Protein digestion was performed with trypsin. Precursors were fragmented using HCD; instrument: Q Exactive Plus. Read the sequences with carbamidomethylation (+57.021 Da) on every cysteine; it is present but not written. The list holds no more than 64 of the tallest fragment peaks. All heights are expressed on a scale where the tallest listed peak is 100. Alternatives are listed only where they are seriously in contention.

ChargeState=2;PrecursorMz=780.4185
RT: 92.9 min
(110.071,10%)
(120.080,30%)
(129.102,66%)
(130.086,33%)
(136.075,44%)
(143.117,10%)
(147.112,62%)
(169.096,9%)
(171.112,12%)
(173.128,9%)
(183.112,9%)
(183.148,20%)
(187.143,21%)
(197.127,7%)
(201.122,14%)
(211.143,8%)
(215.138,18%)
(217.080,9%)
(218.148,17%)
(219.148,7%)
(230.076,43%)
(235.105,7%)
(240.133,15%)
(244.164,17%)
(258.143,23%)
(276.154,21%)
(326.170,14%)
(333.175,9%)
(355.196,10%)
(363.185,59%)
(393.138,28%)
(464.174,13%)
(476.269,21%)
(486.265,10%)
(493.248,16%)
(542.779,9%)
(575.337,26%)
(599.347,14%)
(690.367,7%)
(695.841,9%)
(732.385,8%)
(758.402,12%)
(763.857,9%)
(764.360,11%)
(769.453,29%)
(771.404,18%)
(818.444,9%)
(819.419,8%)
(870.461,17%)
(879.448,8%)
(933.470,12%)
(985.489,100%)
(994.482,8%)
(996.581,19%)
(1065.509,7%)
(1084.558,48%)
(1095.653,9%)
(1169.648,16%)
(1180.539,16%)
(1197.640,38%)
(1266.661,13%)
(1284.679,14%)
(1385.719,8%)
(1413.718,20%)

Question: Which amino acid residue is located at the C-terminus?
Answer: Residue: lysine (K).

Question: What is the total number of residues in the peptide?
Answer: The peptide has 13 residues.

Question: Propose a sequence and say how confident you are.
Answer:
* TIQREIEDVLSEK - secure, 99%

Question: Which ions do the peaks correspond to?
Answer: 985.489 b8; 129.102 y1-H2O; 147.112 y1; 363.185 y3; 1084.558 b9; 1197.640 b10; 130.086 y1-NH3; 575.337 y5; 258.143 y2-H2O; 276.154 y2; 187.143 a2; 476.269 y4; 1413.718 b12; 771.404 precursor-H2O 2+; 215.138 b2; 870.461 b7; 1169.648 a10; 493.248 b8 2+; 1284.679 b11; 201.122 int. LS; 326.170 b3-NH3; 1266.661 b11-H2O; 173.128 int. LS-CO; 217.080 int. SE; 183.112 int. LS-H2O; 542.779 b9 2+; 1385.719 a12; 690.367 y6; 197.127 b2-H2O

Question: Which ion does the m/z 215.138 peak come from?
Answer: What appears at m/z 215.138 is b2, namely the first 2 residues (TI), charge 1+.